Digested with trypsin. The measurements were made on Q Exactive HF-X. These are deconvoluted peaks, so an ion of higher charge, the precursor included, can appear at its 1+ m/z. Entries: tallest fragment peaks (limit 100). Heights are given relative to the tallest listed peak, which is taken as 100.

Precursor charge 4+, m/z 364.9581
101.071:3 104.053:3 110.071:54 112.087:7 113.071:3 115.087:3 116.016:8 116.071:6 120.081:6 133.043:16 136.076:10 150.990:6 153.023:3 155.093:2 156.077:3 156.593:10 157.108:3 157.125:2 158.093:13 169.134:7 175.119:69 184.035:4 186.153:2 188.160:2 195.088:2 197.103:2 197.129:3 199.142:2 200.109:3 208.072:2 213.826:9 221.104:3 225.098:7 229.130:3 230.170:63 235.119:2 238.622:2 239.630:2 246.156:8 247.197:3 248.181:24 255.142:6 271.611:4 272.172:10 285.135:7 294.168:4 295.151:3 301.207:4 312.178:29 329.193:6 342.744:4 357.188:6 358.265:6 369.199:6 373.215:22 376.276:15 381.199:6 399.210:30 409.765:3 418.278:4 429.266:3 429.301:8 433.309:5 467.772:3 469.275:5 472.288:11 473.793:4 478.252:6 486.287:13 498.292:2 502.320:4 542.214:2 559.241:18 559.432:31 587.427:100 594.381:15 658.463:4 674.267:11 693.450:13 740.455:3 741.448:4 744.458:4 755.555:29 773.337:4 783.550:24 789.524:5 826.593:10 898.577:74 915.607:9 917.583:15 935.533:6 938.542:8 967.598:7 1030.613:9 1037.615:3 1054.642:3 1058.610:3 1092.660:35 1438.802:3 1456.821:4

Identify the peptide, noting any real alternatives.
#1 [TMT6plex]-K[TMT6plex]PVDC[Carbamidomethyl]SHR	confident

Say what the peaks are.
175.12 y1+, 312.18 y2+, 156.59 y2++, 399.21 y3+, 200.11 y3++, 559.24 y4+, 674.27 y5+, 773.34 y6+, 587.43 b1+, 342.74 b2++, 783.55 b3+, 898.58 b4+, 1058.61 b5+, 157.11 y1-H2O+, 158.09 y1-NH3+, 294.17 y2-H2O+, 295.15 y2-NH3+, 381.20 y3-H2O+, 542.21 y4-NH3+, 271.61 y4-NH3++, 559.43 a1+, 755.56 a3+, 1030.61 a5+, 169.13 internal-PV-CO, 197.10 internal-SH-CO, 197.13 internal-PV, 225.10 internal-SH, 110.07 imm. H, 112.09 imm. R-NH3, 133.04 imm. C(cam), 230.17 tag ion

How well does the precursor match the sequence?
Calculation gives m/z 364.9578, hence an error of +0.7 ppm.

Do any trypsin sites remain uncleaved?
No missed cleavages.

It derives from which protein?
Alpha-2-macroglobulin-like protein 1 (A2ML1, A8K2U0), residues 690 to 697.